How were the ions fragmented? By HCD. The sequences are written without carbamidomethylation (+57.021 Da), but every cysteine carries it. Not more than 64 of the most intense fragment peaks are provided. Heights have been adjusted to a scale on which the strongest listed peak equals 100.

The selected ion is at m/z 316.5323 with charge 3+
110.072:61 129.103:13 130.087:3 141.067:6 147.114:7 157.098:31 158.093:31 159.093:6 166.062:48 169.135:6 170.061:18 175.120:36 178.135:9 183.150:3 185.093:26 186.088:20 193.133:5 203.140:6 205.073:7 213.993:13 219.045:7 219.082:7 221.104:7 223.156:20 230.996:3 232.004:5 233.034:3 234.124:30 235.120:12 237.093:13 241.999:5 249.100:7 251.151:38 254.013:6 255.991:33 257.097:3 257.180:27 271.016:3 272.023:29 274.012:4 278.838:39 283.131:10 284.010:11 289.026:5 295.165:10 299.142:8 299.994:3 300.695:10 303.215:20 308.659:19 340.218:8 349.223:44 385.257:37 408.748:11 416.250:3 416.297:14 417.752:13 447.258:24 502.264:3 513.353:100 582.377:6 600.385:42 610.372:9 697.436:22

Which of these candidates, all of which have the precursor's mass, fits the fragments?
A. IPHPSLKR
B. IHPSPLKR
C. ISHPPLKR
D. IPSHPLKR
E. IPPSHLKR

Answer: B
Matched b and y ions per candidate: 6 for A, 11 for B, 6 for C, 6 for D and 4 for E.

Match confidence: near certain, 99%
Assigned peaks: {"110.072": "imm. H", "157.098": "int. PS-CO", "158.093": "y1-NH3", "175.120": "y1", "185.093": "int. PS", "223.156": "a2", "235.120": "int. HP", "251.151": "b2", "257.180": "y4 2+", "278.838": "y7 3+", "300.695": "y5 2+", "303.215": "y2", "340.218": "y6-H2O 2+", "349.223": "y6 2+", "408.748": "y7-H2O 2+", "416.297": "y3", "417.752": "y7 2+", "513.353": "y4", "582.377": "y5-H2O", "600.385": "y5", "697.436": "y6"}